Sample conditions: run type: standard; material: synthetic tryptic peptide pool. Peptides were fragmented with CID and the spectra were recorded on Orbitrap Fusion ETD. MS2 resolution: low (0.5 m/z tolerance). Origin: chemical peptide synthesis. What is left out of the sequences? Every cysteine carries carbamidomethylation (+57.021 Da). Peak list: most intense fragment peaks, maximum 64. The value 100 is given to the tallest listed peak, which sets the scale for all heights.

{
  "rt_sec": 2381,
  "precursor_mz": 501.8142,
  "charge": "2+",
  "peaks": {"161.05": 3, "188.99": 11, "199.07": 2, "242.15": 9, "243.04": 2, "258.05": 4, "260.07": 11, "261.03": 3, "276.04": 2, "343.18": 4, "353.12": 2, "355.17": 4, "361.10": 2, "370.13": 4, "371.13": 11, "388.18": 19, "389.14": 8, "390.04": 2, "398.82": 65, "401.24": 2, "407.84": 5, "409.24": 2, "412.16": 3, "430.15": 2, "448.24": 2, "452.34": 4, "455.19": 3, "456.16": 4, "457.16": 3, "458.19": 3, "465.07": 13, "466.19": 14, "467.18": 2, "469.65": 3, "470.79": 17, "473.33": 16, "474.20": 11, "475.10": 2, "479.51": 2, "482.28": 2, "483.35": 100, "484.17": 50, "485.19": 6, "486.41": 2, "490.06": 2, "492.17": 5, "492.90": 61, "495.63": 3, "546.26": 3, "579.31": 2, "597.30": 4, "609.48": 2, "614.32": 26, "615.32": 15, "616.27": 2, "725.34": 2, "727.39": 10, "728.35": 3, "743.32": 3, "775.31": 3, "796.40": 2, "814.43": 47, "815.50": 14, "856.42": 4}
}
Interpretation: TSSLLIQLK (99%)
PTMs: none | Monoisotopic mass: 1001.6121 Da | Mass error: +1.7 ppm | Intensity explained: 52% | Backbone bonds with an ion: 6 of 8 | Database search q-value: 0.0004
Peak labels: a2 at 161.05, b2 at 188.99, y2-H2O at 242.15, b3-H2O at 258.05, y2 at 260.07, b3 at 276.04, a4 at 361.10, y3-H2O at 370.13, b4-H2O or y3-NH3 at 371.13, y3 at 388.18, b4 at 389.14, b4 iso1 at 390.04, y7-H2O++ at 398.82, prec-H2O++ at 492.90, y5 at 614.32, b6 at 615.32, b6 iso1 at 616.27, b7-H2O at 725.34, y6 at 727.39, y6 iso1 at 728.35, b7 at 743.32, y7-H2O at 796.40, y7 at 814.43, y7 iso1 at 815.50, b8 at 856.42